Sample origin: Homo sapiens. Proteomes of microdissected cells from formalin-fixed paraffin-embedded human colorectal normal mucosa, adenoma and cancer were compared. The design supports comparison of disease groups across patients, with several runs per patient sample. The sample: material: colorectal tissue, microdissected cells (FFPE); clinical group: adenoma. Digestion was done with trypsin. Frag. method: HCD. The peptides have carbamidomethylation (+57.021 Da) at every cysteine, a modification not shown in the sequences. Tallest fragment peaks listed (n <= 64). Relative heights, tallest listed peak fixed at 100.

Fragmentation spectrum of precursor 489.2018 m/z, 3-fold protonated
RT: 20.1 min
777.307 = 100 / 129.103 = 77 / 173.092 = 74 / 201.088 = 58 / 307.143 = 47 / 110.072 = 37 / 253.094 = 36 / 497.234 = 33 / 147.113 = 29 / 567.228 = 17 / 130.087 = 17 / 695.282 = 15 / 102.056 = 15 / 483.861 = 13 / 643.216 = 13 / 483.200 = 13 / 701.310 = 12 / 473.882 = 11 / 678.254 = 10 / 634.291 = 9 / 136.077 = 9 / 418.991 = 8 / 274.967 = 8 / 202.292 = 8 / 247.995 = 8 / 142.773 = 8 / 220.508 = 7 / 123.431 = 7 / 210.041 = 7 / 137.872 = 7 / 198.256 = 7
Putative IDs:
  HDCTEKQMECK: firm
PTMs: only the fixed ones; Chemical formula: C56H92N18O22S3; Theoretical neutral mass: 1464.5796 Da; Intensity explained: 45%; Backbone bonds with an ion: 6 of 10; Organism: Homo sapiens
Ions assigned:
ion	m/z
y1-H2O	129.10
y2	307.14
imm(H)	110.07
b2	253.09
y1	147.11
y4	567.23
y1-NH3	130.09
y5	695.28
imm(E)	102.06
b5	643.22
parent-H2O+++	483.20
y5-NH3	678.25